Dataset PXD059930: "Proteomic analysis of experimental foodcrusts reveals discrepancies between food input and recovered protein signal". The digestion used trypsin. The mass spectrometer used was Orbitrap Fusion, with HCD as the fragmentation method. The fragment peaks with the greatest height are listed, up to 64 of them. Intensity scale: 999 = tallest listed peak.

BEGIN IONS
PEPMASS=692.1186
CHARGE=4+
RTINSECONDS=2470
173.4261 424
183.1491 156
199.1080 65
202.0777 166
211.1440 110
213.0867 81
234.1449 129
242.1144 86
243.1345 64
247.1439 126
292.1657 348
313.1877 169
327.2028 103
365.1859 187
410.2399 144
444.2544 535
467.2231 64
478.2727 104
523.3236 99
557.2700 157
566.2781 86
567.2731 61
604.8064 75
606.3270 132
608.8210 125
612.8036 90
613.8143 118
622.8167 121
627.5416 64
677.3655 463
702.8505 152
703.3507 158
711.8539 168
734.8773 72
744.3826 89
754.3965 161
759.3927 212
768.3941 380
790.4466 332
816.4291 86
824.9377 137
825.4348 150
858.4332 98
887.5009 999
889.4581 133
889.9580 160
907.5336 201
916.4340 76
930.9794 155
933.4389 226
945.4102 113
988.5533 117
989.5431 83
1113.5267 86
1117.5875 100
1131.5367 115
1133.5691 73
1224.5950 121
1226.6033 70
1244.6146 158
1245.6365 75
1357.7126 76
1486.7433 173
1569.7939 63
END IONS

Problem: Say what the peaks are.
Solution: {"234.1449": "y2", "365.1859": "y3", "478.2727": "y4", "606.3270": "y5", "677.3655": "y6", "790.4466": "y7", "887.5009": "y8", "444.2544": "y8^2+", "988.5533": "y9", "1117.5875": "y10", "825.4348": "y23^3+", "292.1657": "b2", "858.4332": "b8", "1224.5950": "b11", "612.8036": "b11^2+", "711.8539": "b13^2+", "768.3941": "b14^2+", "824.9377": "b15^2+", "889.4581": "b16^2+", "702.8505": "b13-H2O^2+", "759.3927": "b14-H2O^2+", "816.4291": "b15-NH3^2+", "930.9794": "b17-H2O^2+", "183.1491": "internal LP-CO", "199.1080": "internal TP", "211.1440": "internal LP", "213.0867": "internal PD", "242.1144": "internal PGS", "243.1345": "internal LE", "313.1877": "internal LAQ", "410.2399": "internal PLAQ", "523.3236": "internal PLAQI", "567.2731": "internal PGSLPD", "703.3507": "b13-H2O^2+ isotope", "889.9580": "b16^2+ isotope"}

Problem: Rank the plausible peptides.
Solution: YKPGSLPDQHTPTILETPLAQIMSK
Conf.: confident
Other candidates: -

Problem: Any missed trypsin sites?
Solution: Missed cleavages: none.